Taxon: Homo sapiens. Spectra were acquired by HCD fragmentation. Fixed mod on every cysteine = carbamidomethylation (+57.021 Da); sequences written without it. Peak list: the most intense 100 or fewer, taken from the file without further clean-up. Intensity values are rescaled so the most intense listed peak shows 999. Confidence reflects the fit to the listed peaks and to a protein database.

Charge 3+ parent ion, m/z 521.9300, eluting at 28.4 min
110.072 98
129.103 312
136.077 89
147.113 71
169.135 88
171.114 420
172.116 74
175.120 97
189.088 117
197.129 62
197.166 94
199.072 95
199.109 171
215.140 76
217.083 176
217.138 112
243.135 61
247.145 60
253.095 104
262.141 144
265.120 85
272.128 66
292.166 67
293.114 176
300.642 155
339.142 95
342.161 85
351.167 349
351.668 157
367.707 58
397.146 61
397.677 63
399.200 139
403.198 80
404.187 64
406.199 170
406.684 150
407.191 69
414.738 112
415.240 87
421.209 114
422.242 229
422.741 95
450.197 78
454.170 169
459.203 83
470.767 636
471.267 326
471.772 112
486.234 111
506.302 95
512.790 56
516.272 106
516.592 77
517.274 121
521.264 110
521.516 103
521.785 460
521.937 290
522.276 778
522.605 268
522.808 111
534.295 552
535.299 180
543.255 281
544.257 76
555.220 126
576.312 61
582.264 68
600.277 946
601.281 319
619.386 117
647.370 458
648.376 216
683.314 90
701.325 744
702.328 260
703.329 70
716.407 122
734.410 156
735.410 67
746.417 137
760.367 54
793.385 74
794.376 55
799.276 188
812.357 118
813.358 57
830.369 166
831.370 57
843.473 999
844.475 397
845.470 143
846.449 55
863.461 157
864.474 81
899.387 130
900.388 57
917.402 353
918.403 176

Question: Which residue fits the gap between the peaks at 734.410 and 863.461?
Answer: The spacing of 129.051 matches glutamate (E), whose residue mass is 129.043.

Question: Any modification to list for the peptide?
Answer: No modifications to list.

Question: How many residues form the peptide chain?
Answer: It has 14 residues.

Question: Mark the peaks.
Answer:
147.113,y1 +K
262.141,y2 +D
399.200,y3 +H
486.234,y4 +S
543.255,y5 +G
272.128,y5^2+
600.277,y6 +G
300.642,y6^2+
701.325,y7 +T
351.167,y7^2+
830.369,y8 +E
917.402,y9 +S
459.203,y9^2+
292.166,b2 +KY
421.209,b3 +E
534.295,b4 +L
734.410,b6 +IS
367.707,b6^2+
863.461,b7 +E
129.103,y1-18
582.264,y6-18
683.314,y7-18
342.161,y7-18^2+
812.357,y8-18
406.684,y8-18^2+
899.387,y9-18
450.197,y9-18^2+
403.198,b3-18
404.187,b3-17
517.274,b4-17
716.407,b6-18
506.302,a4
189.088,int. SE-28
199.072,int. SE-18
215.140,int. EL-28
217.083,int. SE
243.135,int. EL
253.095,int. HD
265.120,int. YE-28
293.114,int. YE
339.142,int. GGSH
397.146,int. GSHD
406.199,int. YEL
110.072,H immonium
136.077,Y immonium
351.668,y7^2+ 13C
535.299,b4 13C
544.257,y5 13C
601.281,y6 13C
702.328,y7 13C
703.329,y7 13C2
735.410,b6 13C
813.358,y8-18 13C
831.370,y8 13C
900.388,y9-18 13C
918.403,y9 13C

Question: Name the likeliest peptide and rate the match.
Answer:
1. KYELISETGGSHDK, very strong, 99%